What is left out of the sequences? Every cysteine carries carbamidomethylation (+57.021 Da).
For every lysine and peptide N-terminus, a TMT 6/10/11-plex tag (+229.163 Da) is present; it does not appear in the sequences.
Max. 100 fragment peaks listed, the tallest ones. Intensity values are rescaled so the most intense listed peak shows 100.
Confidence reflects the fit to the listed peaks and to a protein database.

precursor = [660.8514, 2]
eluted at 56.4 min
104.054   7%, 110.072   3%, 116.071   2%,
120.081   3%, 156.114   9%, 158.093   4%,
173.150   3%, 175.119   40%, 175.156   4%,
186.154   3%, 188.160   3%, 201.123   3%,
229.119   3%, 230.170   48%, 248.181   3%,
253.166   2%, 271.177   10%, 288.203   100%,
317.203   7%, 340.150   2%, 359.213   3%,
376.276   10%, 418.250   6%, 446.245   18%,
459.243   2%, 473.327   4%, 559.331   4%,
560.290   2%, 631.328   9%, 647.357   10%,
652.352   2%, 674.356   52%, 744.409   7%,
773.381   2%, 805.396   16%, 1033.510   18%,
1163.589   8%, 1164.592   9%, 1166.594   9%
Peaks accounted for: 104.054 immonium M, 158.093 y1-NH3, 175.119 y1, 201.123 internal-LD-CO, 229.119 internal-LD, 230.170 cleaved tag, 271.177 y2-NH3, 288.203 y2, 317.203 b1, 418.250 a2, 446.245 b2, 559.331 b3, 647.357 y5, 674.356 b4, 805.396 b5, 1033.510 b7
Suggested sequence: SELDMLDIR 0.90 / SEIDMLDIR 0.05
Calculated monoisotopic mass: 1319.6958 Da; Precursor mass error: -5.7 ppm; Neutral mass: 1319.688 Da

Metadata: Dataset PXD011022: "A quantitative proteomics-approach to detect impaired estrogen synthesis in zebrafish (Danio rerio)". Sample from Danio rerio. Experimental condition: material: testis; time: 21 days exposure. Cleavage enzyme: trypsin. The mass spectrometer used for acquisition was Q Exactive.